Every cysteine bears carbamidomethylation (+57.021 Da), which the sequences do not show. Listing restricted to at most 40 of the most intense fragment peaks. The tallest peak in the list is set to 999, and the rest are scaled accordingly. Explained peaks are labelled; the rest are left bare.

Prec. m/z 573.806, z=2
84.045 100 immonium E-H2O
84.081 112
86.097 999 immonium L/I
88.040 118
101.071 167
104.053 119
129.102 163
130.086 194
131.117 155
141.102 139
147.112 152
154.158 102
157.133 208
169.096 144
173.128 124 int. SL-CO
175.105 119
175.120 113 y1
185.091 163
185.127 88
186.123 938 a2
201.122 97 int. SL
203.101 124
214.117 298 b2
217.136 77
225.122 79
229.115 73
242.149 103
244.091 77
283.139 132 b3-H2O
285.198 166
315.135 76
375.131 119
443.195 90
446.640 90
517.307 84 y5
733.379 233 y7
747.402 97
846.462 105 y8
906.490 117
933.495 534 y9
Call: NVSLSELTGAR, probability 99%
Modified residues: none
Explained intensity: 52%
Backbone bonds with an ion: 5 of 10
Source protein: Dihydroorotase (pyrC, A0A0K2GFT9)
Observed mass: 1145.597 Da

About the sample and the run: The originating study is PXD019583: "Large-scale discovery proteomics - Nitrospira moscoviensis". Sample: Nitrospira moscoviensis. Conditions of this sample: run type: fraction series; strain: M-1; genome: NZ_CP011801.1; material: cells; medium: NOB mineral salts medium with nitrite; setting: membrane bioreactor, steady state; extract: soluble protein fraction, high pH reversed-phase fractionated; fraction: high pH fraction 4. Enzymatic digestion was performed using trypsin. For these measurements the instrument was Q Exactive.